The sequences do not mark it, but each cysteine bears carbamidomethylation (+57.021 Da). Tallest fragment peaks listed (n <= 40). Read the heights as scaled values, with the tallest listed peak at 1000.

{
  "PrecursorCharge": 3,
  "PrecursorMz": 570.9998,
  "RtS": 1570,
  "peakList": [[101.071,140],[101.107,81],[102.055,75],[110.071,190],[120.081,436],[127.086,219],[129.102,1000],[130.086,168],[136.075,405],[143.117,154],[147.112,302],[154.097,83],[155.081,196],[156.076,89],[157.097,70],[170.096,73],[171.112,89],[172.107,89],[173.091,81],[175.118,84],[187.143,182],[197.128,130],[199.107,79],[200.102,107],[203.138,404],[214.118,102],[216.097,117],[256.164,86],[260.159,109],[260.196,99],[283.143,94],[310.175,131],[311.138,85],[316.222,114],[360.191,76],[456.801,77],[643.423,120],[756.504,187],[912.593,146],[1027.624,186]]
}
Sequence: QAVNTAVDGVIIRNLK - 90%
Calculated mass: 1709.9788 Da; Bond coverage: 7 of 15; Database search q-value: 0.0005; Protein: Inter-alpha-trypsin inhibitor heavy chain H1 (ITIH1, A0A9L0S1S1); Position in protein: 41-56; Order not fixed by the main ion series: Q1-A2, V3-V7, G9-V10, I12-N14
Peak identities: 147.112 -> y1; 260.196 -> y2; 643.423 -> y5; 756.504 -> y6; 912.593 -> y8; 456.801 -> y8^2+; 1027.624 -> y9; 200.102 -> b2; 129.102 -> y1-H2O; 130.086 -> y1-NH3; 101.071 -> a1; 172.107 -> a2; 101.107 -> K immonium

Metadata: Sample from Equus caballus. Sample details: material: synovial fluid; extract: ProteoMiner depleted. The protease here was trypsin. The mass spectrometer was Q Exactive.